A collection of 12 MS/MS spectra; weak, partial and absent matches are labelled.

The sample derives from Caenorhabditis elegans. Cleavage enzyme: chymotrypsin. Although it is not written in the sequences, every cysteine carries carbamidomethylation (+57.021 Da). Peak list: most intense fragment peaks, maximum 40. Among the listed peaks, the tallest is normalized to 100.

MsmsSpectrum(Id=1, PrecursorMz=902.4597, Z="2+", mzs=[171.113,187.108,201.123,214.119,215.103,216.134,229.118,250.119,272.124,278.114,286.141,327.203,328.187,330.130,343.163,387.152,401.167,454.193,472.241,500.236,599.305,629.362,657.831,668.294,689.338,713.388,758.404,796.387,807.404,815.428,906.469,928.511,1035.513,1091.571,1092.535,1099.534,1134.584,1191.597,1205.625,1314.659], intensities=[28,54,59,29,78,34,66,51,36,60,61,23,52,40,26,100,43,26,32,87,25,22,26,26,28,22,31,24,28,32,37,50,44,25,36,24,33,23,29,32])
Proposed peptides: unidentified

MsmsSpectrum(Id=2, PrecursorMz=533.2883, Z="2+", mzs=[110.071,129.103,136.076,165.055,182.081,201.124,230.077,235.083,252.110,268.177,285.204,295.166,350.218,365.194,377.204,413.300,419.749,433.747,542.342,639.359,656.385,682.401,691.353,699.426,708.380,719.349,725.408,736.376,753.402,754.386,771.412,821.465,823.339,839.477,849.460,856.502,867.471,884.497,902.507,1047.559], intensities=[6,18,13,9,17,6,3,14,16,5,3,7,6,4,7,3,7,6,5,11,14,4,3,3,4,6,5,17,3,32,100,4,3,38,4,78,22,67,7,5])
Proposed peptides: {"KRKENDLY": "almost certain"}
Theoretical neutral mass: 1064.5615 Da
Precursor error: +0.6 ppm
Bonds covered: 6 of 7
Assignments:
771.412  b6
856.502  a7
884.497  b7
754.386  b6-17
867.471  b7-17
182.081  y1
656.385  b5
136.076  imm(Y)
639.359  b5-17
377.204  b6-18^2
295.166  y2
433.747  b7-18^2
542.342  b4
268.177  b2-17
413.300  b3
753.402  b6-18
285.204  b2
230.077  internal ND

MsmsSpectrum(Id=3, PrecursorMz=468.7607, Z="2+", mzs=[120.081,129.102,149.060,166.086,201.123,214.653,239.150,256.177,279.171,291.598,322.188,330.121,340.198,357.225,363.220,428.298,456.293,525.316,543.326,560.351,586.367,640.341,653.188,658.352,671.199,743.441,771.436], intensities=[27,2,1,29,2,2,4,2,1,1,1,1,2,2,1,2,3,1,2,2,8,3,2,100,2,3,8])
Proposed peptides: {"VRTVSDLF": "almost certain"}
Theoretical neutral mass: 935.5076 Da
Precursor error: -0.8 ppm
Bonds covered: 6 of 7
Assignments:
658.352  b6
166.086  y1
120.081  imm(F)
771.436  b7
239.150  b2-17
456.293  b4
743.441  a7
640.341  b6-18
201.123  internal TV
543.326  b5
256.177  b2
428.298  a4
357.225  b3
340.198  b3-17
279.171  y2
525.316  b5-18

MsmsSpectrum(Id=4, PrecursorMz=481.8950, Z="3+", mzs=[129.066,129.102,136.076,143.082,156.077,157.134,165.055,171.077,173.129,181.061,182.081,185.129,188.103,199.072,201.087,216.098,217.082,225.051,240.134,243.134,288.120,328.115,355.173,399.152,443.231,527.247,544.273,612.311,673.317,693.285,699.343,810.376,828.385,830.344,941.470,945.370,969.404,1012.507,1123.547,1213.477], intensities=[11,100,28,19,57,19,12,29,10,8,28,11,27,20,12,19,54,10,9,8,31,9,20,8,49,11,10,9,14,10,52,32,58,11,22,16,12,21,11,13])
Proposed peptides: not identified

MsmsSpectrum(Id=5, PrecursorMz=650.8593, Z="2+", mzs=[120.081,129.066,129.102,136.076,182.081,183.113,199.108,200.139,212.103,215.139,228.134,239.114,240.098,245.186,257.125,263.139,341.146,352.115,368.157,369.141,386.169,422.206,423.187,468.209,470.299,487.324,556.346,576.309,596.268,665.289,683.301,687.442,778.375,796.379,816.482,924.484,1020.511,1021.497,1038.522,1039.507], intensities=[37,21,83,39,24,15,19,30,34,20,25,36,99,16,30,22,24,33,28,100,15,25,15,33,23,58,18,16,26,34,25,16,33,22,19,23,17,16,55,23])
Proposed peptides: {"QQEVESIKNLL": "almost certain"}
Theoretical neutral mass: 1299.7034 Da
Precursor error: +0.5 ppm
Bonds covered: 6 of 10
Assignments:
369.141  b3-17
240.098  b2-17
487.324  y4
1038.522  b9-18
239.114  b2-18
468.209  b4-17
200.139  internal NL-28
257.125  b2
368.157  b3-18
596.268  b5-18
683.301  b6-18
228.134  internal NL
470.299  y4-17
924.484  b8-18
1039.507  b9-17
796.379  b7-18
816.482  y7
245.186  y2
576.309  b10-18^2
687.442  y6
386.169  b3

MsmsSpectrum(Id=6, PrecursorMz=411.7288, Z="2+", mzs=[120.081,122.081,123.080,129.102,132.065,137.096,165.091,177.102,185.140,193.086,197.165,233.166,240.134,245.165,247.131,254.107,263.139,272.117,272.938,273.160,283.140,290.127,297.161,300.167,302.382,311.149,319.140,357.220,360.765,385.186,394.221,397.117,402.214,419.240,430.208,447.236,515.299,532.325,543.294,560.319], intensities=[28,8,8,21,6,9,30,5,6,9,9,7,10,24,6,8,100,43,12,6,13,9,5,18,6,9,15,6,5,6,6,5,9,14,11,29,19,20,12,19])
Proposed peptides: {"KGNFLPF": "about even"}
Assignments:
263.139  y2
447.236  b4
120.081  imm(F)
532.325  a5
560.319  b5
300.167  b3
319.140  internal GNF
419.240  a4
283.140  b3-17
543.294  b5-17
430.208  b4-17

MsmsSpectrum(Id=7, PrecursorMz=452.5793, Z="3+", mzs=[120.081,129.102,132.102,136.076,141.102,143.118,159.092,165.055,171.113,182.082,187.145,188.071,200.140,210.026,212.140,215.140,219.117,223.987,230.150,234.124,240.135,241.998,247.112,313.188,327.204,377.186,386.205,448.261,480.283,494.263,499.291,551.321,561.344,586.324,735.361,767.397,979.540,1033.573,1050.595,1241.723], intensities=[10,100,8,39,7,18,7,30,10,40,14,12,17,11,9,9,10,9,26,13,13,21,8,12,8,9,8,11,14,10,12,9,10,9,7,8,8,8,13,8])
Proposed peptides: {"LTKM(ox)VSEAKGIY": "highly likely"}
Theoretical neutral mass: 1354.7166 Da
Precursor error: -0.4 ppm
Bonds covered: 5 of 11
Assignments:
182.082  y1
136.076  imm(Y)
480.283  y4
187.145  a2
494.263  b9-17^2
377.186  internal TKM(ox)
215.140  b2
551.321  y5
767.397  y7
386.205  internal EAKG

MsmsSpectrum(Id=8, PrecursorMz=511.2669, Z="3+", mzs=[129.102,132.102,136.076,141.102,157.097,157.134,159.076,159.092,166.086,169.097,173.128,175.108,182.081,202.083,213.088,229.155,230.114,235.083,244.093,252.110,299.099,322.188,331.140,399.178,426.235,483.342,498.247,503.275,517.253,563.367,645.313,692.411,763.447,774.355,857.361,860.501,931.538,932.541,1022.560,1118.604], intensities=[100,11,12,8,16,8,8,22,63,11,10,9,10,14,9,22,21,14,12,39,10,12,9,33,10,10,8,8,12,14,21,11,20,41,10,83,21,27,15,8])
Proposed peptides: {"GVSNGGEAPAEKIRF": "almost certain"}
Theoretical neutral mass: 1530.7791 Da
Precursor error: -0.1 ppm
Bonds covered: 8 of 14
Assignments:
129.102  a2
860.501  y7
166.086  y1
931.538  y8
763.447  y6
157.097  b2
202.083  internal SN
563.367  y4
244.093  internal GGE
322.188  y2
692.411  y5
169.097  internal AP
426.235  internal PAEK
141.102  internal AP-28

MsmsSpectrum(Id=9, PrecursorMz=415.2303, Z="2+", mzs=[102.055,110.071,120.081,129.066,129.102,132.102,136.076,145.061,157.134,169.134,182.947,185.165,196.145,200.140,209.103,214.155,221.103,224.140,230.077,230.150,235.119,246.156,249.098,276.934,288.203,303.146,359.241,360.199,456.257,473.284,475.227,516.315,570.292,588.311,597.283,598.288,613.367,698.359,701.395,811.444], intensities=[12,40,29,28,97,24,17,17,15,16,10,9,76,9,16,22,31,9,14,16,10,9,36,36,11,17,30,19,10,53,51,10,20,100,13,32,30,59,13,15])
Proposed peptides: {"QIDNARL": "almost certain"}
Theoretical neutral mass: 828.4454 Da
Precursor error: +0.8 ppm
Bonds covered: 6 of 6
Assignments:
588.311  y5
698.359  b6
473.284  y4
359.241  y3
132.102  y1
214.155  a2
701.395  y6
288.203  y2
456.257  y4-17
224.140  b2-18

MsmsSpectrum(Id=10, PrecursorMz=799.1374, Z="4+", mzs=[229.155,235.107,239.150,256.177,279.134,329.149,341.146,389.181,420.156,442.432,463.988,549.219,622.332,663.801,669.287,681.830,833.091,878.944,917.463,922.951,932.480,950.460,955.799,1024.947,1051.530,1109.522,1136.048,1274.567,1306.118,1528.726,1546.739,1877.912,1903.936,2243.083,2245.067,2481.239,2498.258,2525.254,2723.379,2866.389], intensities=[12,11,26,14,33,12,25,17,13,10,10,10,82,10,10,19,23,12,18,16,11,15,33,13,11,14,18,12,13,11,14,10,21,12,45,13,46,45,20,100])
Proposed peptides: {"VRPGPDPDRGGGGSGPSPISPRPTTEPQDFY": "highly likely"}
Theoretical neutral mass: 3192.5225 Da
Precursor error: -0.6 ppm
Bonds covered: 8 of 30
Assignments:
622.332  b6
2525.254  b26
955.799  b29^3
239.150  b2-17
341.146  internal PQD
681.830  b15^2
917.463  b28^3
1546.739  b17
256.177  b2
329.149  y2
878.944  b19^2
1528.726  b17-18
669.287  y5

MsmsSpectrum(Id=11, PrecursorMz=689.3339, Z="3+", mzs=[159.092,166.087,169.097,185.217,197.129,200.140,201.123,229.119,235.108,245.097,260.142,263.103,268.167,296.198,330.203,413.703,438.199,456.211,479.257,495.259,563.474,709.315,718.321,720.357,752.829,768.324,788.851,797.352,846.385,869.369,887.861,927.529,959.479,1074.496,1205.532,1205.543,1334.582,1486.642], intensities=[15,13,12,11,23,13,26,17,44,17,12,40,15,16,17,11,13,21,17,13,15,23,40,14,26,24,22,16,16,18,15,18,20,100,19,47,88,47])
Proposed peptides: {"TQHHVDQLDMETSAIEVL": "highly likely"}
Theoretical neutral mass: 2064.9786 Da
Precursor error: +0.6 ppm
Bonds covered: 7 of 17
Assignments:
1074.496  b9
1334.582  b11
718.321  b6
752.829  b13-18^2
709.315  b12-18^2
959.479  b8
1205.532  b10
846.385  b7
797.352  b14^2

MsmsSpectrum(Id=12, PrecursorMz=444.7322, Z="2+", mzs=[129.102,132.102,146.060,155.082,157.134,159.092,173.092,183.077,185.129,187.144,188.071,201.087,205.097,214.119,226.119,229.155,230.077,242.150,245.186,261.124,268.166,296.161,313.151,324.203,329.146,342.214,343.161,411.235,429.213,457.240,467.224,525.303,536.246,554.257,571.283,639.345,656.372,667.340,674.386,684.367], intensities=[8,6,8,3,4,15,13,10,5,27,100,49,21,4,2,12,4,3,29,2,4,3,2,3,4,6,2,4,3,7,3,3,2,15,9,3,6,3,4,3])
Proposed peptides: {"KNVDNIW": "more likely than not"}
Assignments:
205.097  y1
554.257  b5-17
159.092  imm(W)
571.283  b5
457.240  b4
656.372  a6
342.214  b3
329.146  internal NVD
684.367  b6
667.340  b6-17
324.203  b3-18
226.119  b2-17
343.161  internal DNI